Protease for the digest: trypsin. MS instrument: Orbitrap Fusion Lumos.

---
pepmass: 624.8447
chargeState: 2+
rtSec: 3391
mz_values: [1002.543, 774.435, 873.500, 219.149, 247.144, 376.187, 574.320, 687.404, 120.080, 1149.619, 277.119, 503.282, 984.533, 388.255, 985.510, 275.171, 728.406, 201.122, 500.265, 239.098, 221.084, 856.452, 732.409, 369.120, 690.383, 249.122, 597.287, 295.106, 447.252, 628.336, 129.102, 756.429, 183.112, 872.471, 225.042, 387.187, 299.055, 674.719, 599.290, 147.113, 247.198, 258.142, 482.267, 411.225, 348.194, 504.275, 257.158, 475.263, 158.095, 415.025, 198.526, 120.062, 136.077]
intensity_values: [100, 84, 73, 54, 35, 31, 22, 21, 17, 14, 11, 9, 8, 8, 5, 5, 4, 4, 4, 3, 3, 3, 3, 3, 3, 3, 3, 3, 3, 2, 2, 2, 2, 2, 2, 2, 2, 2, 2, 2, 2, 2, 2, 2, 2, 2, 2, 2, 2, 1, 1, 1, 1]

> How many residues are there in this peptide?
It has 11 residues.

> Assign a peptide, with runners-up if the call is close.
VFEVSLADLQK
Est. probability: 0.99

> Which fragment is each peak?
147.113 = y1; 275.171 = y2; 388.255 = y3; 503.282 = y4; 574.320 = y5; 687.404 = y6; 774.435 = y7; 873.500 = y8; 1002.543 = y9; 1149.619 = y10; 247.144 = b2; 376.187 = b3; 129.102 = y1-H2O; 258.142 = y2-NH3; 756.429 = y7-H2O; 984.533 = y9-H2O; 985.510 = y9-NH3; 219.149 = a2; 348.194 = a3; 183.112 = int SL-H2O; 201.122 = int SL; 249.122 = int FE-CO; 277.119 = int FE; 387.187 = int SLAD; 120.080 = immonium F

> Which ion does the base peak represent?
The ion at m/z 1002.543 is y9, corresponding to the last 9 residues (EVSLADLQK), charge 1+.

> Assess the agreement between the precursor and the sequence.
Expected m/z 624.8454; deviation -1.0 ppm.

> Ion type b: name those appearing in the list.
b2 and b3.